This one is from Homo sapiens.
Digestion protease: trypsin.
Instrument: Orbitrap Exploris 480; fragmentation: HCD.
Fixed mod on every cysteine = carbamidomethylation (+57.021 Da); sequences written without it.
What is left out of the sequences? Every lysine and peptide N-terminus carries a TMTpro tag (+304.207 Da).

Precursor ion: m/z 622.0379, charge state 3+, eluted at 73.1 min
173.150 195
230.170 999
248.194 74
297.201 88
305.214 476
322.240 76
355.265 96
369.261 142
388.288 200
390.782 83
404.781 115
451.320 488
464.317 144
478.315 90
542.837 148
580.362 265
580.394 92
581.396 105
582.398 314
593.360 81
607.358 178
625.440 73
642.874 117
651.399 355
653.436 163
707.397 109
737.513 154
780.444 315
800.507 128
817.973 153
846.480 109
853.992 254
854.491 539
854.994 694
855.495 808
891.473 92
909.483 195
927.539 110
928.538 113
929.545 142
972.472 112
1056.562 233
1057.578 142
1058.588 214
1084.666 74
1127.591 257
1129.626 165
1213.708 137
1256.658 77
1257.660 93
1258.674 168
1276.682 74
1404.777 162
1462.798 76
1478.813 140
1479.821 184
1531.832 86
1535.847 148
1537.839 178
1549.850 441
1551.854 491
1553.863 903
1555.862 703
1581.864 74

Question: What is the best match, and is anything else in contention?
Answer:
1. KAFEEAEK, 99%

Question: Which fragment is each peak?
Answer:
305.214: cleaved tag
369.261: b1^2+
404.781: b2^2+
451.320: y1
478.315: b3^2+
542.837: b4^2+
580.362: y2
607.358: b5^2+
642.874: b6^2+
651.399: y3
707.397: b7^2+
737.513: b1
780.444: y4
891.473: y5-H2O
909.483: y5
1056.562: y6
1084.666: b4
1127.591: y7
1213.708: b5

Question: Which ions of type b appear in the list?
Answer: b1, b2, b3, b4, b5, b6 and b7.